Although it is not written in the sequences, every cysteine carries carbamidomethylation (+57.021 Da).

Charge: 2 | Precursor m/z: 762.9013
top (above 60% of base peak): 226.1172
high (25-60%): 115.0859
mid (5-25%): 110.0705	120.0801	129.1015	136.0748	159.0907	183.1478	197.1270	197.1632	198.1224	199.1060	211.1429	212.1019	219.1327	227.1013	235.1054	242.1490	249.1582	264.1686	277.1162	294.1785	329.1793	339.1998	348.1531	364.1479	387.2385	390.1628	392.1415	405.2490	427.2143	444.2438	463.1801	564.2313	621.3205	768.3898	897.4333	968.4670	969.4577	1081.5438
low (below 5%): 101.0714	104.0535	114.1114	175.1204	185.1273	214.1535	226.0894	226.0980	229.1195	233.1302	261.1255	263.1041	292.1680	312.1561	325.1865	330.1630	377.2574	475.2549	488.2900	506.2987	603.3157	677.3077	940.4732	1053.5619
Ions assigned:
101.0714,Imm-Q
120.0801,Imm-F
136.0748,Imm-Y
219.1327,y2
264.1686,a2
292.1680,b2
329.1793,y3-H2O
330.1630,y3-NH3
339.1998,internal LPQ
348.1531,internal FEA
364.1479,internal TDF
377.2574,a3
387.2385,b3-H2O
392.1415,internal DFE
405.2490,b3
427.2143,y4-NH3
444.2438,y4
463.1801,internal DFEA
488.2900,b4-H2O
506.2987,b4
603.3157,b5-H2O
621.3205,b5
768.3898,b6
897.4333,b7
940.4732,a8
968.4670,b8
1053.5619,a9
1081.5438,b9
Suggested sequence: KYLTDFEALPQIS (confident)
Modified residues: none
Monoisotopic mass: 1523.7872 Da
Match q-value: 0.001
Measured neutral mass: 1523.788 Da
Termini: one end was not made by the enzyme
Residues whose order the peaks leave open: K1-Y2, P10-Q11, I12-S13

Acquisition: Species listed for the study: Rattus norvegicus and Clonorchis sinensis. Proteins in urea lysis buffer were acetone precipitated, reduced, alkylated and trypsin digested, then desalted on Strata X SPE. NanoLC (EASY-nLC 1000, C18) coupled to an LTQ Orbitrap Elite, data-dependent top-20 HCD. Peptides were generated by digestion with trypsin. MS used: LTQ Orbitrap Elite.